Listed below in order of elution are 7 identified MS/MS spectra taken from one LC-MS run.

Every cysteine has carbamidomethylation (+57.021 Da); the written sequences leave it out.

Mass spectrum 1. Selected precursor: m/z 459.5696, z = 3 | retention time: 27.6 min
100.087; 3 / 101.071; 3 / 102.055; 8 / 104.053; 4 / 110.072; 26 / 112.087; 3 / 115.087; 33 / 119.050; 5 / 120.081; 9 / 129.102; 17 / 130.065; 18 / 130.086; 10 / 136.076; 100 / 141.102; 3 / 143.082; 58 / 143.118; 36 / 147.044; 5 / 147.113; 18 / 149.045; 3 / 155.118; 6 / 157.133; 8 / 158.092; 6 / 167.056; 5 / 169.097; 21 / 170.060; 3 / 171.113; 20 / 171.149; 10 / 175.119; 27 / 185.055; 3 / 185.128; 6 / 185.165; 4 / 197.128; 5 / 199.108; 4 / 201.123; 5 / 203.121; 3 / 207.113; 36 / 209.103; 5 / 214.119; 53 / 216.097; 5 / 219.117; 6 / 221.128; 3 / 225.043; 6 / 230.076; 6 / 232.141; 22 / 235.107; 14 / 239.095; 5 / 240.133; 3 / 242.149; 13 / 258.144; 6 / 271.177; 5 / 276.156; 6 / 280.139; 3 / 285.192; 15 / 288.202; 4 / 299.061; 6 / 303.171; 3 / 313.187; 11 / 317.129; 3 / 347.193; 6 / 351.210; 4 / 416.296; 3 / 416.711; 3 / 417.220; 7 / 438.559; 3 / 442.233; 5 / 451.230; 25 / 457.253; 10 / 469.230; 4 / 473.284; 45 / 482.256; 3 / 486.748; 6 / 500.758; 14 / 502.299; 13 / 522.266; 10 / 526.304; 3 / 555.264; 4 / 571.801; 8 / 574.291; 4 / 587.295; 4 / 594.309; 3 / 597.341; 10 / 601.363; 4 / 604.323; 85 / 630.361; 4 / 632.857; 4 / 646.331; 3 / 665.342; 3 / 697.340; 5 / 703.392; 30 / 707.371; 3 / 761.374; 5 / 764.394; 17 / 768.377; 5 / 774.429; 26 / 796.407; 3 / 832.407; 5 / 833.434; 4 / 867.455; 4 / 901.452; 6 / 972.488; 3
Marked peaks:
147.113: y1 +K
276.156: y2 +E
347.193: y3 +A
707.371: y7
764.394: y8 +G
901.452: y9 +H
451.230: y9++
972.488: y10 +A
486.748: y10++
522.266: y11++ +A
571.801: y12++ +V
235.107: b2 +YA
129.102: y1-H2O
130.086: y1-NH3
258.144: y2-H2O
207.113: a2
242.149: internal AVA
280.139: internal AAH
313.187: internal AVAA
102.055: Imm-E
110.072: Imm-H
120.081: Imm-F
136.076: Imm-Y
Candidate: YAVAAHGGFGVAEK - 99%
Cleavages seen: 9 of 13
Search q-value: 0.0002
Protein's organism: Frankia alni

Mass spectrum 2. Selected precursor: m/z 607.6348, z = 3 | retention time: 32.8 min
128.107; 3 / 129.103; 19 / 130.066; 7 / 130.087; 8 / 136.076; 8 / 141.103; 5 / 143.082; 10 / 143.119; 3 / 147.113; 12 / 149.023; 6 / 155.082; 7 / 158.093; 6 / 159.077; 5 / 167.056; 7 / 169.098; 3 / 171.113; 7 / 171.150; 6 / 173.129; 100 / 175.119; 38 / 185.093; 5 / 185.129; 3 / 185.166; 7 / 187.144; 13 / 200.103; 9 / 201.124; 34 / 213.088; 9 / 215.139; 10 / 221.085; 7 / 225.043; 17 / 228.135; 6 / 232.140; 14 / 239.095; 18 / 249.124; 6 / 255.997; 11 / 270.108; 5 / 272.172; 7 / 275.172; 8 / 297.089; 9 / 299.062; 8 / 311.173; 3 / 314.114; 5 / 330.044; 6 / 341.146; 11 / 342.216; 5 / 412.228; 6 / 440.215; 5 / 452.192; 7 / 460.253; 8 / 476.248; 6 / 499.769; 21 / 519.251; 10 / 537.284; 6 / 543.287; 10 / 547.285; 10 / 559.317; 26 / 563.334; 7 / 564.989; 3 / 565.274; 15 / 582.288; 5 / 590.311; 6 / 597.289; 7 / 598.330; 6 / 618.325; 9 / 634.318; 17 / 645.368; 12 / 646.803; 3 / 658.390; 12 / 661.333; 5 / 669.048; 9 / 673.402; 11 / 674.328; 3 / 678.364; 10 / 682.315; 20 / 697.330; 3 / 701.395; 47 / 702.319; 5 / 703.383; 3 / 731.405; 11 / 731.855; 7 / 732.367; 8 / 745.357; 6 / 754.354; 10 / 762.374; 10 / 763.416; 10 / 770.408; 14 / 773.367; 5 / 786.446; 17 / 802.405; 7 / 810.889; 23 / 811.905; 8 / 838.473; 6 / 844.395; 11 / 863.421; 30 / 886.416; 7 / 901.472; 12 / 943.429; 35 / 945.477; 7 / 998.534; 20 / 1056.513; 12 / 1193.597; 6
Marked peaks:
147.113: y1 +K
275.172: y3 +GA
412.228: y4 +H
674.328: y6 +DF
943.429: y9 +GPD
1056.513: y10 +I
597.289: y11++ +H
697.330: y13++ +AE
754.354: y14++ +N
810.889: y15++ +L
201.124: b2 +TV
129.103: y1-H2O
130.087: y1-NH3
173.129: a2
270.108: internal GPD
452.192: internal NAEH
Candidate: TVLNAEHIGPDDFHGAK - 99%
Cleavages seen: 10 of 16
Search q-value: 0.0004
Protein's organism: Frankia alni

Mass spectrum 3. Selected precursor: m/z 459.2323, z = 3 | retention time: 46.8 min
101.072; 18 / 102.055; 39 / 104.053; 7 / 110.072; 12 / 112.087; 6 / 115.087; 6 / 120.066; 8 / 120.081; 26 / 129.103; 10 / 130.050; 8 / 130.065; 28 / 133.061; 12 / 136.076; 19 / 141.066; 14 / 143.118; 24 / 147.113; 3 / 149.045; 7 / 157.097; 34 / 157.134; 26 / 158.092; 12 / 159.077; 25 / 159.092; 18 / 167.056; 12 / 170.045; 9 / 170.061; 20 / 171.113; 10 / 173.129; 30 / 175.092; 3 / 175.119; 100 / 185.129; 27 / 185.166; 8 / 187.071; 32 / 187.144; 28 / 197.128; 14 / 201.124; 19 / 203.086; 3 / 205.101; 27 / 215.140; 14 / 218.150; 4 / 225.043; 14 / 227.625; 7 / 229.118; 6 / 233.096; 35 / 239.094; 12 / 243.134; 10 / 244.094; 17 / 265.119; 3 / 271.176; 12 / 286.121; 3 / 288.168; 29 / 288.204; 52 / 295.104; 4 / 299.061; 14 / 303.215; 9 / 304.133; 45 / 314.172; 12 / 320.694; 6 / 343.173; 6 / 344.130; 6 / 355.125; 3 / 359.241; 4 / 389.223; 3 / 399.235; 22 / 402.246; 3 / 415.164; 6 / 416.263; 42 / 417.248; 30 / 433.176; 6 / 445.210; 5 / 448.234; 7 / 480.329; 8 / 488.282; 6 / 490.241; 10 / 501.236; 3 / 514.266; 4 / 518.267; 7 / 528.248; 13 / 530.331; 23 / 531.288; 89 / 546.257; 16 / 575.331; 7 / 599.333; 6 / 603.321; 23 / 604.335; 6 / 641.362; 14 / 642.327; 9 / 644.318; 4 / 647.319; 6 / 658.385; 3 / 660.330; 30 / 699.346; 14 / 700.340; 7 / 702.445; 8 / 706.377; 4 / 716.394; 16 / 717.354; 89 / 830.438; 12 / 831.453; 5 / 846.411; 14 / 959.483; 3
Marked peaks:
175.119: y1 +R
288.204: y2 +I
416.263: y3 +Q
531.288: y4 +D
660.330: y5 +E
717.354: y6 +G
830.438: y7 +L
959.483: y8 +E
233.096: b2 +TM
304.133: b3 +A
546.257: b5 +LE
158.092: y1-NH3
271.176: y2-NH3
399.235: y3-NH3
514.266: y4-NH3
642.327: y5-H2O
699.346: y6-H2O
286.121: b3-H2O
528.248: b5-H2O
205.101: a2
518.267: a5
314.172: internal ALE
445.210: internal MALE
101.072: Imm-Q
102.055: Imm-E
104.053: Imm-M
112.087: Imm-R-NH3
Candidate: TMALELGEDQIR - 99%
Cleavages seen: 10 of 11
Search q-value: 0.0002
Protein's organism: Frankia alni
Probable second peptide in the scan: ADRFLDQLELR, 3+, precursor 459.25. Ions: b2 187.071, b3 343.173, y3 417.248, b4 490.241, y4 530.331, y5 658.385, b7 846.411

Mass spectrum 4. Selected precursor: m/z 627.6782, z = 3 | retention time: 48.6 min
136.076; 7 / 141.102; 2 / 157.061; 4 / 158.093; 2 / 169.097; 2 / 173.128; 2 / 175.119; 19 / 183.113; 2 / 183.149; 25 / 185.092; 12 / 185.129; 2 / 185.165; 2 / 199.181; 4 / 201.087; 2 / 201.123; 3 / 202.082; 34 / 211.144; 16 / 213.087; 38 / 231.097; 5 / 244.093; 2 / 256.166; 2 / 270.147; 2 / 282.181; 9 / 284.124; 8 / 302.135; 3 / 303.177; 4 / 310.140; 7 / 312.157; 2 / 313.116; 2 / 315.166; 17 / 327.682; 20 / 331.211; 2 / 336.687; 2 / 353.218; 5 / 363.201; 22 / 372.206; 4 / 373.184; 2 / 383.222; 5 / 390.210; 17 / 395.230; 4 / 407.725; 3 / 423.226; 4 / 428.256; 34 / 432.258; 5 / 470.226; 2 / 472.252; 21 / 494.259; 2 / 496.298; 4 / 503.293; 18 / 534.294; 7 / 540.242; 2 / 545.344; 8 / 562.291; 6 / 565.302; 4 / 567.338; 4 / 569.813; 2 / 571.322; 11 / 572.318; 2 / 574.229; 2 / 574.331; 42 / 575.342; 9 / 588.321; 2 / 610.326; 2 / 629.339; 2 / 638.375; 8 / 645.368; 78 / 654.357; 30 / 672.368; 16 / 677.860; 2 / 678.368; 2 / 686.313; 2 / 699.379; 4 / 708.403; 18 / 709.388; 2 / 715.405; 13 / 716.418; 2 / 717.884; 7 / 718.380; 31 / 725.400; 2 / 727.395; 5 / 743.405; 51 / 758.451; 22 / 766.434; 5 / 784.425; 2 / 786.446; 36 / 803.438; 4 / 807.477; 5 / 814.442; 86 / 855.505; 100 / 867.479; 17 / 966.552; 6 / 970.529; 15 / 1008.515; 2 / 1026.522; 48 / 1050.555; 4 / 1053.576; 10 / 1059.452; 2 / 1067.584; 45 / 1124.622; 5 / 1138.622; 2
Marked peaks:
175.119: y1 +R
303.177: y2 +Q
390.210: y3 +S
503.293: y4 +L
574.331: y5 +A
645.368: y6 +A
758.451: y7 +L
855.505: y8 +P
428.256: y8++
970.529: y9 +D
1067.584: y10 +P
534.294: y10++
1138.622: y11 +A
569.813: y11++
472.252: b4
571.322: b5 +V
672.368: b6 +T
336.687: b6++
743.405: b7 +A
372.206: b7++
814.442: b8 +A
407.725: b8++
1026.522: b10 +PD
562.291: b11++ +P
654.357: b13++ +LA
158.093: y1-NH3
373.184: y3-NH3
1050.555: y10-NH3
327.682: b6-H2O++
725.400: b7-H2O
363.201: b7-H2O++
1008.515: b10-H2O
715.405: a7
786.446: a8
141.102: internal AP-CO
169.097: internal AP
173.128: internal VT-CO
183.113: internal VT-H2O
183.149: internal PL-CO
185.092: internal PD-CO
185.129: internal LA
201.123: internal VT
211.144: internal PL
213.087: internal PD
256.166: internal LAA
282.181: internal PLA
284.124: internal APD
310.140: internal PDP
353.218: internal PLAA
423.226: internal PDPL
494.259: internal PDPLA
565.302: internal PDPLAA
Candidate: RVTDVTAAPDPLAALSQR - 99%
Cleavages seen: 14 of 17
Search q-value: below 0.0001
Protein's organism: Frankia alni
Probable second peptide in the scan: SNLIVTEASVTQAALHAR, 3+, precursor 627.68. Ions: b2 202.082, b3 315.166, y4 496.298, y5 567.338, y6 638.375, y7 766.434, y8 867.479, y9 966.552, y10 1053.576, y11 1124.622

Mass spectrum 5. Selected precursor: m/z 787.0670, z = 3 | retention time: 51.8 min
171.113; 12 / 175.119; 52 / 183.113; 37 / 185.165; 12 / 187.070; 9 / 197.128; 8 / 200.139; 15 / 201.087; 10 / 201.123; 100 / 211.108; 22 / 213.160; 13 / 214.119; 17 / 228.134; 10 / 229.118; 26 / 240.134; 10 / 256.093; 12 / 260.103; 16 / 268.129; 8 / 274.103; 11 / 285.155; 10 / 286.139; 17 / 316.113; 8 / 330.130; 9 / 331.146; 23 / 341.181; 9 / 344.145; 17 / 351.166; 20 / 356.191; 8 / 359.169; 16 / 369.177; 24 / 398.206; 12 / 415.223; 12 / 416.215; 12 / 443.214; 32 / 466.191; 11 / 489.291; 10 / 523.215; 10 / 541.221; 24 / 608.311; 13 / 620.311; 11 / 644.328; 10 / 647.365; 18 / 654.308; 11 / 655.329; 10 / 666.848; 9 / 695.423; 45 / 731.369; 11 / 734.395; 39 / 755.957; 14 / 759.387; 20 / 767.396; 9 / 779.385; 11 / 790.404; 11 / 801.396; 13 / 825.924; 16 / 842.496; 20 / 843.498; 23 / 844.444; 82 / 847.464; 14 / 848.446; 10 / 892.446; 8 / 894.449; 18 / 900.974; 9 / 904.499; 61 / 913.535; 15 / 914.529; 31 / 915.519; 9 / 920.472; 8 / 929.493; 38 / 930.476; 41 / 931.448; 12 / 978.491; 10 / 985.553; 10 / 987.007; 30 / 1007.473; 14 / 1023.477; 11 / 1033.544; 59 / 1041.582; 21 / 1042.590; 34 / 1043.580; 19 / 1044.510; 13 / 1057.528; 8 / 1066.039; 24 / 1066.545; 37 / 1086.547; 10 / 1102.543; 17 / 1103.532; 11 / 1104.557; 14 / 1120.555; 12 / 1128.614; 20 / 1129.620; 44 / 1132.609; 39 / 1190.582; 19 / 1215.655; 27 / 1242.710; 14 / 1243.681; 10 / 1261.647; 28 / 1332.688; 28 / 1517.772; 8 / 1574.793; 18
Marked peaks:
175.119: y1 +R
489.291: y3 +WK
647.365: y5 +GT
734.395: y6 +S
847.464: y7 +L
904.499: y8 +G
1033.544: y9 +E
1132.609: y10 +V
1261.647: y11 +E
1332.688: y12 +A
666.848: y12++
1517.772: y14 +GQ
759.387: y14++
1574.793: y15 +G
844.444: y16++ +L
900.974: y17++ +I
929.493: y18++ +G
987.007: y19++ +D
1066.039: y21++ +GT
229.118: b2 +EV
286.139: b3 +G
779.385: y15-NH3++
978.491: y19-NH3++
1057.528: y21-NH3++
211.108: b2-H2O
268.129: b3-H2O
369.177: b4-H2O
541.221: b6-H2O
654.308: b7-H2O
767.396: b8-H2O
201.123: a2
171.113: internal GI
187.070: internal EG
201.087: internal AE
228.134: internal LGG
256.093: internal GTD-H2O
274.103: internal GTD
356.191: internal LGGQ
1066.545: y21++ M+1
Candidate: EVGTDGILGGQAEVEGLSGTWKR - 99%
Cleavages seen: 18 of 22
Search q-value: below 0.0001
Protein's organism: Frankia alni

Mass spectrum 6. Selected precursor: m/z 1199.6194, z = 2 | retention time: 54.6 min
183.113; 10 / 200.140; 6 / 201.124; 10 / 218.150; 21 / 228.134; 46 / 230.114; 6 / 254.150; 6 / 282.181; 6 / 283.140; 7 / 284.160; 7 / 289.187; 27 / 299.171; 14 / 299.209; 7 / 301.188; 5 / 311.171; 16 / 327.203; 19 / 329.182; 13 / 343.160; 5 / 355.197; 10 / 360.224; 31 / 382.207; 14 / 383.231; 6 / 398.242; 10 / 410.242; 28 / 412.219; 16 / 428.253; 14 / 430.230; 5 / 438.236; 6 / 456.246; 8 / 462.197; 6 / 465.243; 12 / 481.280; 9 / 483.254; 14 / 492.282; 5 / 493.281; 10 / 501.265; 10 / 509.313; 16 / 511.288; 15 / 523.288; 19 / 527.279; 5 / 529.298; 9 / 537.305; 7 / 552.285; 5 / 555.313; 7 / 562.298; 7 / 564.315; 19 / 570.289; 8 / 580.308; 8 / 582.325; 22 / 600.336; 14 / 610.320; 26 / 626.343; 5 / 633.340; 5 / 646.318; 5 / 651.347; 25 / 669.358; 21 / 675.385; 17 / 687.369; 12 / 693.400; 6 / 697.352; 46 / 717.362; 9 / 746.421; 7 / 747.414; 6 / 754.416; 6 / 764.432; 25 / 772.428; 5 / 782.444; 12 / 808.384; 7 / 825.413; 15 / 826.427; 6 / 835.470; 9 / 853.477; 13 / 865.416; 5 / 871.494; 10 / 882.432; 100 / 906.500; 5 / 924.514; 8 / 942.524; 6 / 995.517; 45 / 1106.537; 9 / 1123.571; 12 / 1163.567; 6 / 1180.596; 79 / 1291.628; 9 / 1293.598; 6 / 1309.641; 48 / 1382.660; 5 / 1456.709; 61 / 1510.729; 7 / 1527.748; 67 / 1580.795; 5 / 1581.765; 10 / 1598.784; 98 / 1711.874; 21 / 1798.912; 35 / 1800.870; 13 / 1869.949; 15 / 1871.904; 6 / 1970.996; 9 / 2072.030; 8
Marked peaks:
218.150: y2 +AK
289.187: y3 +A
360.224: y4 +A
523.288: y5 +Y
610.320: y6 +S
697.352: y7 +S
825.413: y8 +Q
882.432: y9 +G
995.517: y10 +I
1123.571: y11 +Q
1180.596: y12 +G
1309.641: y13 +E
1456.709: y14 +F
1527.748: y15 +A
1598.784: y16 +A
1711.874: y17 +I
1798.912: y18 +S
1869.949: y19 +A
1970.996: y20 +T
2072.030: y21 +T
228.134: b3 +GAV
327.203: b4 +V
428.253: b5 +T
529.298: b6 +T
600.336: b7 +A
687.369: b8 +S
871.494: b10 +IA
942.524: b11 +A
201.124: y2-NH3
808.384: y8-NH3
1163.567: y12-NH3
1291.628: y13-H2O
646.318: y13-H2O++
1510.729: y15-NH3
1581.765: y16-NH3
410.242: b5-H2O
511.288: b6-H2O
582.325: b7-H2O
669.358: b8-H2O
782.444: b9-H2O
853.477: b10-H2O
924.514: b11-H2O
200.140: a3
299.209: a4
299.171: internal GQI
462.197: internal FEGQ
Candidate: GAVVTTASIAAFEGQIGQSSYAAAK - 99%
Cleavages seen: 21 of 24
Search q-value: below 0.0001
Protein's organism: Frankia alni

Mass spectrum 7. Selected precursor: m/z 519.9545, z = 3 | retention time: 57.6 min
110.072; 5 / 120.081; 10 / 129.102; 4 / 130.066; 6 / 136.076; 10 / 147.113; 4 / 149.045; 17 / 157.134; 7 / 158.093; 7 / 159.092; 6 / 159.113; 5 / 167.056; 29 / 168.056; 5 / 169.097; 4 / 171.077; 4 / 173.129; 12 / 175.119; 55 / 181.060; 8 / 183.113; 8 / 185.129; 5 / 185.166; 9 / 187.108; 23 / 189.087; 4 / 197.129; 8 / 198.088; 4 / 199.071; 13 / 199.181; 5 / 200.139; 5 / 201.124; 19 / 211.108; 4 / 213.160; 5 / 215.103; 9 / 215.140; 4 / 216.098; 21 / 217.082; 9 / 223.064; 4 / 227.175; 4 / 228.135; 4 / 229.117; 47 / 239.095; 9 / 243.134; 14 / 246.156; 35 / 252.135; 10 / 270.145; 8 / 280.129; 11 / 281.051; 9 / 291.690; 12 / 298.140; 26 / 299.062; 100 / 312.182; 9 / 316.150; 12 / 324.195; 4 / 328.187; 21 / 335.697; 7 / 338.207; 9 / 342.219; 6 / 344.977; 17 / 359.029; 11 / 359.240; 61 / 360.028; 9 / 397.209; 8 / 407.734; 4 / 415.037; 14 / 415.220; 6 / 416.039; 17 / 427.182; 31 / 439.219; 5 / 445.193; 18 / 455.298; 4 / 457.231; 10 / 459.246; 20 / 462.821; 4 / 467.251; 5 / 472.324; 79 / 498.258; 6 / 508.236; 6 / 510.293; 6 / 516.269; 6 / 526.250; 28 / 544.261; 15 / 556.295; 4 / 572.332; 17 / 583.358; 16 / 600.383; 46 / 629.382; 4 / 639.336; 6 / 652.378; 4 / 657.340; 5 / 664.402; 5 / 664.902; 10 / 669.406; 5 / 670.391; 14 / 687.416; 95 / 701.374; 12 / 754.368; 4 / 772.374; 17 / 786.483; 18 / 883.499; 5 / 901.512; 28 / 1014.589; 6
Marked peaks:
175.119: y1 +R
246.156: y2 +A
359.240: y3 +L
472.324: y4 +L
600.383: y5 +Q
687.416: y6 +S
786.483: y7 +V
901.512: y8 +D
1014.589: y9 +L
217.082: b2 +ES
316.150: b3 +V
445.193: b4 +E
544.261: b5 +V
657.340: b6 +L
772.374: b7 +D
158.093: y1-NH3
455.298: y4-NH3
583.358: y5-NH3
669.406: y6-H2O
670.391: y6-NH3
335.697: y6-NH3++
883.499: y8-H2O
199.071: b2-H2O
298.140: b3-H2O
427.182: b4-H2O
526.250: b5-H2O
639.336: b6-H2O
754.368: b7-H2O
189.087: a2
516.269: a5
157.134: internal LA-CO
159.113: internal SV-CO
169.097: internal SV-H2O
185.129: internal LA
185.166: internal VL-CO
187.108: internal SV
198.088: internal SQ-H2O
199.181: internal LL-CO
201.124: internal VE-CO
211.108: internal VE-H2O
213.160: internal VL
215.103: internal DV
216.098: internal SQ
227.175: internal LL
229.117: internal VE
328.187: internal VEV
415.220: internal SVEV
457.231: internal EVLD
Candidate: ESVEVLDVSQLLAR - 99%
Cleavages seen: 12 of 13
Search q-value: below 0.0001
Protein's organism: Frankia alni

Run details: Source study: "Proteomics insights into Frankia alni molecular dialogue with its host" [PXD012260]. Origin (species): Frankia alni ACN14a. Recorded for this sample: strain: ACN14a. Peptides were generated by digestion with trypsin. Spectrometer: Q Exactive.